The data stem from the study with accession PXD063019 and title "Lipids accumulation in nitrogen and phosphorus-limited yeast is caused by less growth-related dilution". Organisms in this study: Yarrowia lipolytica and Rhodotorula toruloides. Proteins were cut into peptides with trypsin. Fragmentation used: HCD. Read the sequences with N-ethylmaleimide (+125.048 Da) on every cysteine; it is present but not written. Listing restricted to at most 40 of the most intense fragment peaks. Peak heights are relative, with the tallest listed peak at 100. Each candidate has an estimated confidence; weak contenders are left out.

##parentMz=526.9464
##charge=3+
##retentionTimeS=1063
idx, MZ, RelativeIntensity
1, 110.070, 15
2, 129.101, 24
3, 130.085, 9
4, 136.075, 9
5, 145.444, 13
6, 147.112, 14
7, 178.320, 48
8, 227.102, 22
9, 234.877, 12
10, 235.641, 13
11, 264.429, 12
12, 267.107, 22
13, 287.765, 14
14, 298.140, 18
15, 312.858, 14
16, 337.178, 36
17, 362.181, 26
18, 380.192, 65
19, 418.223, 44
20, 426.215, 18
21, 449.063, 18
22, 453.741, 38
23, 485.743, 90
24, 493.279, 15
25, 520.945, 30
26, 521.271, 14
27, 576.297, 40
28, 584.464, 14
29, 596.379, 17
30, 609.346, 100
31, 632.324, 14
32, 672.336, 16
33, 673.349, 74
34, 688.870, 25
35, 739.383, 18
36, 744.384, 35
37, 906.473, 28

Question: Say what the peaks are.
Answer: b5 609.346 | y10(2+) 485.743 | y7 673.349 | b7(2+) 418.223 | y6 576.297 | b8(2+) 453.741 | y7(2+) 337.178 | y8 744.384 | precursor-18(3+) 520.945 | b8 906.473 | y13(2+) 688.870 | y1-18 129.101 | int(PE) 227.102 | int(PEA) 298.140 | y14(2+) 739.383 | b13-18(2+) 672.336 | imm(H) 110.070 | y12(2+) 632.324 | precursor-17(3+) 521.271 | y1 147.112 | y1-17 130.085

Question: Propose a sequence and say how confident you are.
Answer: TTLRHPEAPPSSSAK
How sure: confident, 99%

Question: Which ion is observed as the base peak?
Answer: You are looking at b5 at m/z 609.346, which corresponds to the first 5 residues (TTLRH), charge 1+.

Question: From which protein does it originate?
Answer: BTB domain-containing protein (FGENESH: predicted gene_9.113, A0A0K3CP01, Rhodotorula toruloides), residues 670 to 684 (other genes whose proteins hold it: 1).